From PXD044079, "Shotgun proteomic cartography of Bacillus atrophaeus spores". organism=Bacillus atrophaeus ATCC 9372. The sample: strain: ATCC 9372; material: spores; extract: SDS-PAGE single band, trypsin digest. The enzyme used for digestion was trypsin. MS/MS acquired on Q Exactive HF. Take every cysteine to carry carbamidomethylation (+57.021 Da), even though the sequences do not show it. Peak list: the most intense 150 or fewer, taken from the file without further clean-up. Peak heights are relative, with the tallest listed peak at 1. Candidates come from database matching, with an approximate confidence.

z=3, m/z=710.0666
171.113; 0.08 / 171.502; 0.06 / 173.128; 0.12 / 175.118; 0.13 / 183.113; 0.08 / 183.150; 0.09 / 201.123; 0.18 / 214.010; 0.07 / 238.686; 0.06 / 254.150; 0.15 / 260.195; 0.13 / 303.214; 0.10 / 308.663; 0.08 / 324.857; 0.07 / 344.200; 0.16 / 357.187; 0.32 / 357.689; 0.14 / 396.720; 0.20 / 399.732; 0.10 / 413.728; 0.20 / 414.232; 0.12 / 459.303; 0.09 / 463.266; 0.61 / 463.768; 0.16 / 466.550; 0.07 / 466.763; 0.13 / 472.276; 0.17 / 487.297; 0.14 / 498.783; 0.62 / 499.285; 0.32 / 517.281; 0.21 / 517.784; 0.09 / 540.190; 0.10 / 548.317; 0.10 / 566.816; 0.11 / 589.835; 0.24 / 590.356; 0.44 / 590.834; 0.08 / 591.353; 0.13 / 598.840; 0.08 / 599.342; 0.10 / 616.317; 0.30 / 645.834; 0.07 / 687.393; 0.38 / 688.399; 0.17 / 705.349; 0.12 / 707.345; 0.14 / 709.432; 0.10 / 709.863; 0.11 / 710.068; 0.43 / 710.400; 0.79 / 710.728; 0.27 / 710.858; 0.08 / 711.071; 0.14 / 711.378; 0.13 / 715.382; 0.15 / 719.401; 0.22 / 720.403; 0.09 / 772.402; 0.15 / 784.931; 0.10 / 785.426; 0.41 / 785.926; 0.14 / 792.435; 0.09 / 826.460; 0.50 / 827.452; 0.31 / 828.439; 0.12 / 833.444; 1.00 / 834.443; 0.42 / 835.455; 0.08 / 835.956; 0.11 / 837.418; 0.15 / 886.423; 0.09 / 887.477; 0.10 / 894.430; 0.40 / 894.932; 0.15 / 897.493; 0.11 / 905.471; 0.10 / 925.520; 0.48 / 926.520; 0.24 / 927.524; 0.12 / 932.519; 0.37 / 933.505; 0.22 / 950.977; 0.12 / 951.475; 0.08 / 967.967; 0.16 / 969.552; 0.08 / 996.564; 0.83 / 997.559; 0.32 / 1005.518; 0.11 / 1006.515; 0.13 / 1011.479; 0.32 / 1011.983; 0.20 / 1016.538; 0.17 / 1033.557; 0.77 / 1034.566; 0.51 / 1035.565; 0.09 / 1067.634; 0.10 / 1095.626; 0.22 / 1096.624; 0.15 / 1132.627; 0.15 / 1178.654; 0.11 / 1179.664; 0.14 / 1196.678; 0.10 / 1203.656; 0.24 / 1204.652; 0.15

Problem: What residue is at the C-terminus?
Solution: K, that is, lysine.

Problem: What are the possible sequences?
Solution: YRPQAPIVAVTVNESISRK, secure, 99%

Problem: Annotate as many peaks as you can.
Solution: 303.214 y2, 590.356 y5, 719.401 y6, 833.444 y7, 932.519 y8, 466.763 y8^2, 1033.557 y9, 517.281 y9^2, 1132.627 y10, 566.816 y10^2, 1203.656 y11, 616.317 b5, 308.663 b5^2, 357.187 b6^2, 826.460 b7, 413.728 b7^2, 925.520 b8, 463.266 b8^2, 996.564 b9, 498.783 b9^2, 1095.626 b10, 548.317 b10^2, 1196.678 b11, 598.840 b11^2, 1016.538 y9-NH3, 1178.654 b11-H2O, 1179.664 b11-NH3, 589.835 b11-H2O^2, 1067.634 a10, 710.068 precursor^3, 171.113 internal-VA, 173.128 internal-VT-CO, 183.113 internal-VT-H2O, 201.123 internal-VT, 414.232 internal-VTVN, 357.689 b6^2 M+1, 463.768 b8^2 M+1, 499.285 b9^2 M+1, 517.784 y9^2 M+1, 591.353 y5 M+1, 599.342 b11^2 M+1, 710.400 precursor^3 M+1, 710.728 precursor^3 M+2, 720.403 y6 M+1, 834.443 y7 M+1, 926.520 b8 M+1, 927.524 b8 M+2, 997.559 b9 M+1, 1034.566 y9 M+1, 1035.565 y9 M+2, 1096.624 b10 M+1, 1204.652 y11 M+1

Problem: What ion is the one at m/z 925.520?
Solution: For m/z 925.520, the assignment is b8: the first 8 residues (YRPQAPIV), charge 1+.

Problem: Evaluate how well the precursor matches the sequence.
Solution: The deviation from the calculated m/z of 710.0673 is -1.0 ppm.

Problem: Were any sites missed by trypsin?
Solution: The missed-cleavage count is 1, with no cut after R18.